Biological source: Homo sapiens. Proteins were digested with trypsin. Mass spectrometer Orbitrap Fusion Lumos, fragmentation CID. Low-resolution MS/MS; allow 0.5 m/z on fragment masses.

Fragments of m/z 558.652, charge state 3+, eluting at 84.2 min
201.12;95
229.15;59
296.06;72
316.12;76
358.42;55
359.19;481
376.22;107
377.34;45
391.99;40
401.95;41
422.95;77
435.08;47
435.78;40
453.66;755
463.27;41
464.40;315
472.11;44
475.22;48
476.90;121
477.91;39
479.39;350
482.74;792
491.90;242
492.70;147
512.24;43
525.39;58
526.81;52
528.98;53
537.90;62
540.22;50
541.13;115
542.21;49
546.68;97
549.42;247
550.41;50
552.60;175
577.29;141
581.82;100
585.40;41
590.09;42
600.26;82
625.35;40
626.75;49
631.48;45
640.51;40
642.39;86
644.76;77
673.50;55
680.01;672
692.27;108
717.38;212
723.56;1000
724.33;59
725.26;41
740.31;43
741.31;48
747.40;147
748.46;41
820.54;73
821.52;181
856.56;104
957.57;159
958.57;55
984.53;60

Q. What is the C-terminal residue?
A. That is arginine (R).

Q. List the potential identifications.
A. DISPVLK[TMT6plex]DPASFR, very high, 99%

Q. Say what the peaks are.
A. 201.12 is a2 | 229.15 is b2 | 316.12 is b3 | 453.66 is y10³⁺ | 463.27 is y4-NH3 | 482.74 is y11³⁺ or b7-H2O²⁺ | 491.90 is b7²⁺ | 512.24 is b5 | 525.39 is y7²⁺ | 549.42 is b8²⁺ | 552.60 is p-H2O³⁺ | 577.29 is y5 | 581.82 is y8²⁺ | 625.35 is b6 | 631.48 is y9²⁺ | 680.01 is y10²⁺ | 692.27 is y6 | 723.56 is y11²⁺

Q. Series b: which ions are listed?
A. b2, b3, b5, b6, b7 and b8.

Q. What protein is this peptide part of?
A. Adenine phosphoribosyltransferase (APRT, P07741), residues 28 to 40.

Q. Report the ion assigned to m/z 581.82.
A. Identity of m/z 581.82: y8²⁺ - the last 8 residues (LKDPASFR), charge 2+.

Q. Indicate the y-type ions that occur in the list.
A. y5, y6, y7, y8, y9, y10 and y11.